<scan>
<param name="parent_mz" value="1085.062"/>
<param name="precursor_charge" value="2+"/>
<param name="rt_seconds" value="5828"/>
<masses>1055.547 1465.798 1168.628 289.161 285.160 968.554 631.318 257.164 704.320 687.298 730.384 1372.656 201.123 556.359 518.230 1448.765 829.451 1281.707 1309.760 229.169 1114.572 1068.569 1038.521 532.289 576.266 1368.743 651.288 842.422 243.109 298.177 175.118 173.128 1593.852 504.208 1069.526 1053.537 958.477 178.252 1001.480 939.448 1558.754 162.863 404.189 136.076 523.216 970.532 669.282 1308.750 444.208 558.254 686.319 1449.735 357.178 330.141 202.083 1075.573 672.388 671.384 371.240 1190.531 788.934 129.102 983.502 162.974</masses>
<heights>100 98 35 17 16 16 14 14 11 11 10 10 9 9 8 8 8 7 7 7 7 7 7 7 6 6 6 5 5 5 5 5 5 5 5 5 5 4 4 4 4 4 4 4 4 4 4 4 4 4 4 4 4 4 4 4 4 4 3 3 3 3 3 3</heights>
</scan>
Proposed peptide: SLSSSNQPSLLPEVVLNDNR
Chance of being right: 0.99
Mods: none
Molecular formula: C91H153N27O34
Monoisotopic mass: 2168.1073 Da
Intensity explained: 68%
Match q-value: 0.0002
Observed mass: 2168.109 Da
Annotated peaks:
175.118 → y1
289.161 → y2
404.189 → y3
518.230 → y4
631.318 → y5
730.384 → y6
829.451 → y7
1055.547 → y9
1168.628 → y10
1281.707 → y11
1368.743 → y12
1465.798 → y13
1593.852 → y14
201.123 → b2
576.266 → b6
704.320 → b7
1001.480 → b10
1114.572 → b11
1038.521 → y9-17
1448.765 → y13-17
357.178 → b4-18
444.208 → b5-18
558.254 → b6-18
687.298 → b7-17
173.128 → a2
202.083 → int SN
243.109 → int NQ
298.177 → int PSL
330.141 → int SNQ

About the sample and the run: Experimental condition: organism: Saccharomyces cerevisiae. Cleavage enzyme: trypsin. Which fragmentation method? HCD.